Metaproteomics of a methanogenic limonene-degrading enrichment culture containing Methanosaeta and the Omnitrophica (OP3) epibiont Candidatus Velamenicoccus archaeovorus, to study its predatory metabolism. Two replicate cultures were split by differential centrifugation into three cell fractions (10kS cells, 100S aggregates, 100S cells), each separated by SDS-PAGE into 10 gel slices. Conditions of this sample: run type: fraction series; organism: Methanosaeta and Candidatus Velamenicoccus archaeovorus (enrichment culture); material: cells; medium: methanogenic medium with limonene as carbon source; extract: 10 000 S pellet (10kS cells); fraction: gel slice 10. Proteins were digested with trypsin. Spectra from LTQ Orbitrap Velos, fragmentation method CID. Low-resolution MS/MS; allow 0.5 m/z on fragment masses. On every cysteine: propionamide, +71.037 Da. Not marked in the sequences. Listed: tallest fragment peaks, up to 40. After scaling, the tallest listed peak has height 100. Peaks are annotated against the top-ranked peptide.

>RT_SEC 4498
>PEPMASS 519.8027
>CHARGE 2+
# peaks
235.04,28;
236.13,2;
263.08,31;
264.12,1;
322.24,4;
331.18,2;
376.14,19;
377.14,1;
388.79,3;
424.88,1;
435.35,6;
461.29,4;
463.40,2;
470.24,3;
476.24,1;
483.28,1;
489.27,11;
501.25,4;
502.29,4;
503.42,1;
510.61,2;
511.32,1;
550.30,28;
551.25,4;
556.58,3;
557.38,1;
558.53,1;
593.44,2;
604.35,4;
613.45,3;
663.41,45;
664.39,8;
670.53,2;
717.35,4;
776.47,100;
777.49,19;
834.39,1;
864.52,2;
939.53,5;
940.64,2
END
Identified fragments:
235.04  a2+
263.08  b2+
322.24  y2+
376.14  b3+
377.14  b3+ iso1
388.79  y6++
435.35  y3+
470.24  y7++
489.27  b4+
550.30  y4+
551.25  y4+ iso1
604.35  b5+
663.41  y5+
664.39  y5+ iso1
717.35  b6+
776.47  y6+
777.49  y6+ iso1
864.52  b7+
939.53  y7+
940.64  y7+ iso1
Possible sequences: {"VYLLDLFR": "99%"}
Mods: none
Molecular formula: C51H79N11O12
Calculated mass: 1037.5910 Da
Precursor error: -0.1 ppm
Intensity explained: 89%
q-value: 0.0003
Order not shown by the fragments: none